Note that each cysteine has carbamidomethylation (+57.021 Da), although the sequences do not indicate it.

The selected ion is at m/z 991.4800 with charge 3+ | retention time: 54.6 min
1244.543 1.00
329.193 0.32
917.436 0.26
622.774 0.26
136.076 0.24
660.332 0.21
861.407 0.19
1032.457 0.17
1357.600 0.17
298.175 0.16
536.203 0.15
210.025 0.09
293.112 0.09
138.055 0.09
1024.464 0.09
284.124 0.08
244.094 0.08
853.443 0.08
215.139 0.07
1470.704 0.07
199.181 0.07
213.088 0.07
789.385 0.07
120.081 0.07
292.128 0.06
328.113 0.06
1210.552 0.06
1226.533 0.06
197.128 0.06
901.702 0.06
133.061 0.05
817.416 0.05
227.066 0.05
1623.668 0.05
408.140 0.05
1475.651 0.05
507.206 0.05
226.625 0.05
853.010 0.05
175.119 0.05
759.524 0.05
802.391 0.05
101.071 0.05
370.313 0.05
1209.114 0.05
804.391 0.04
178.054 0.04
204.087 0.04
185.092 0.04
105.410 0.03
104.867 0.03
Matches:
  ITTFYQVYEDQIILPDDQETTEGPR isolated at M+1 0.90
Molecular formula: C132H199N31O47 | Calculated monoisotopic mass: 2970.4135 Da | Bond coverage: 10 of 24 | Organism: Homo sapiens | Neutral mass: 2971.418 Da (M+1 peak)
Ions assigned: 175.119 [y1]; 329.193 [y3]; 660.332 [y6]; 789.385 [y7]; 917.436 [y8]; 1032.457 [y9]; 1244.543 [y11]; 622.774 [y11^2]; 1470.704 [y13]; 215.139 [b2]; 853.443 [b7]; 1226.533 [y11-18]; 197.128 [b2-18]; 298.175 [b3-18]; 185.092 [internal PD-28]; 213.088 [internal PD]; 244.094 [internal DQ]; 284.124 [internal EGP]; 292.128 [internal YQ]; 293.112 [internal YE]; 328.113 [internal PDD]; 408.140 [internal YED]; 507.206 [internal VYED]; 101.071 [imm Q]; 120.081 [imm F]; 136.076 [imm Y]

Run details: Sample origin: Homo sapiens. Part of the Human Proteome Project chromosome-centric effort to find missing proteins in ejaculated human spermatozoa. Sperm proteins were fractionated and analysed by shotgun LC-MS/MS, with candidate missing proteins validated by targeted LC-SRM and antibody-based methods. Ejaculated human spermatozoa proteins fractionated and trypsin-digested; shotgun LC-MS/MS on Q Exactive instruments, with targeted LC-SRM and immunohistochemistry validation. Sample details: material: ejaculated spermatozoa. The protein sample was treated with trypsin for digestion. Which fragmentation method? HCD.